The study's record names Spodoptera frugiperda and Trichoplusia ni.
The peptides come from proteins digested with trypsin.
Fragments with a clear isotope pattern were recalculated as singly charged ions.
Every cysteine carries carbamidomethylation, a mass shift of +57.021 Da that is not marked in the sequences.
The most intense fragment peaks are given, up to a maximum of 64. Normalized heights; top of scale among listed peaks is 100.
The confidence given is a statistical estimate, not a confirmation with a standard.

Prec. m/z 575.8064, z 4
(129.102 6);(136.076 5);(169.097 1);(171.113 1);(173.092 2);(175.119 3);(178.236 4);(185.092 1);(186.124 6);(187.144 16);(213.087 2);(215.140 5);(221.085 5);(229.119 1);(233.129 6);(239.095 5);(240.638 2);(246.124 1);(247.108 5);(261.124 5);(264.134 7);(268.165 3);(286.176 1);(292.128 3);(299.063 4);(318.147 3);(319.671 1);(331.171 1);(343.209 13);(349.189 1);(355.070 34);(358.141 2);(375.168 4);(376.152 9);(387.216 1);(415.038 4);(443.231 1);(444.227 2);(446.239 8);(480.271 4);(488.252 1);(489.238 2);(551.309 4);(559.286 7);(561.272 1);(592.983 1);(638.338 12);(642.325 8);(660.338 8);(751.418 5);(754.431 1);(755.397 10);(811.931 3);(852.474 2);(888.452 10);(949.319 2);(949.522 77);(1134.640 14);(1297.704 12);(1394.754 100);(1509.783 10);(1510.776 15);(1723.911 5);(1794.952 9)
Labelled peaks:
y13	1394.754
y9	949.522
internal TL-CO	187.144
y14 isotope	1510.776
y11	1134.640
y3	343.209
y6	638.338
y12	1297.704
y14++	755.397
b8-H2O	888.452
y14	1509.783
y17	1794.952
b3-NH3	376.152
internal PYGK	446.239
b6-H2O	660.338
a2	264.134
b5-H2O	559.286
internal PY-CO	233.129
internal GK	186.124
y16	1723.911
y7	751.418
internal TL	215.140
imm. Y	136.076
internal PY	261.124
y4	480.271
b3-H2O	375.168
y5	551.309
y15++	811.931
internal PYG	318.147
internal TLA-H2O	268.165
y1	175.119
b2	292.128
y8	852.474
b4-NH3	489.238
internal DP	213.087
internal AT	173.092
y4++	240.638
internal PA	169.097
internal TLA	286.176
internal YGK	349.189
b4-H2O	488.252
y6++	319.671
internal ID	229.119
internal DP-CO	185.092
Candidates:
* QYTLATIDPYGKPTISAHPAR | 99%
Intensity explained: 82%
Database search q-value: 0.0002
Protein: H/ACA ribonucleoprotein complex subunit 3 (LOC113498901, A0A7E5W2Q0)
Location: 14-34
Neutral mass: 2299.196 Da
Residues whose order the peaks leave open: Q1-Y2, T3-L4, G11-K12, P19-A20